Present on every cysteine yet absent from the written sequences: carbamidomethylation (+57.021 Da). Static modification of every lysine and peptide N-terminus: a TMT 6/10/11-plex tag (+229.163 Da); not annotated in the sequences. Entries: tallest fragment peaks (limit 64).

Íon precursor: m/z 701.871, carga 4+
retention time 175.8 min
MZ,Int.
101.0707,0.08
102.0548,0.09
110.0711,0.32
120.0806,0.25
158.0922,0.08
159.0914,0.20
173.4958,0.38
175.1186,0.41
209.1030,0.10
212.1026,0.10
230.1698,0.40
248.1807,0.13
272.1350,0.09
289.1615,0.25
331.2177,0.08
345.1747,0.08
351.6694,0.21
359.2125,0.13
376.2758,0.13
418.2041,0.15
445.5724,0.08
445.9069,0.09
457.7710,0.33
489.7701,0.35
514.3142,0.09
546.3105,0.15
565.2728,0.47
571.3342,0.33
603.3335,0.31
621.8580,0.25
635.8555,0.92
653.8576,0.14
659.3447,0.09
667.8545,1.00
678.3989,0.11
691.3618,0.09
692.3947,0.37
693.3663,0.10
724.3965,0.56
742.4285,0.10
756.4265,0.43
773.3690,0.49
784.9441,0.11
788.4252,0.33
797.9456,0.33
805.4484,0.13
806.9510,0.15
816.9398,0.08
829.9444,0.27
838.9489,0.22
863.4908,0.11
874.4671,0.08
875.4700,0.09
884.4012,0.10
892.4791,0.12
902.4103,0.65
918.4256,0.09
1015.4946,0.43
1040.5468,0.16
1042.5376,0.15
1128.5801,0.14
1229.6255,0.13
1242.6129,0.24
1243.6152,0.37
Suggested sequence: M[Oxidation]EKDLNELQTLIEAHFENR 0.99
PTMs: oxidation on M1
Chemical formula: C116[13C]8H200N30[15N]2O39S
Monoisotopic mass: 2803.4580 Da
Share of listed intensity explained: 54%
Bond coverage: 15 of 18
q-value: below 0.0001
Observed mass: 2803.455 Da
Assigned peaks: y1 +R = 175.1186; y2 +N = 289.1615; y3 +E = 418.2041; y4 +F = 565.2728; y5²⁺ +H = 351.6694; y6 +A = 773.3690; y7 +E = 902.4103; y8 +I = 1015.4946; y9 +L = 1128.5801; y10 +T = 1229.6255; b4²⁺ = 489.7701; b5²⁺ +L = 546.3105; b6²⁺ +N = 603.3335; b7²⁺ +E = 667.8545; b8²⁺ +L = 724.3965; b9²⁺ +Q = 788.4252; b10²⁺ +T = 838.9489; y1-NH3 = 158.0922; y2-NH3 = 272.1350; y7-H2O = 884.4012; b7-NH3²⁺ = 659.3447; b10-H2O²⁺ = 829.9444; int. AH = 209.1030; Q immonium = 101.0707; E immonium = 102.0548; H immonium = 110.0711; F immonium = 120.0806; tag ion = 230.1698

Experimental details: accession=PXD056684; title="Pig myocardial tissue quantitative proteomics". Species of origin: Sus scrofa domesticus. Sample conditions: strain: Large White; material: myocardial tissue. Protease for the digest: trypsin. Acquisition: HCD on Orbitrap Fusion.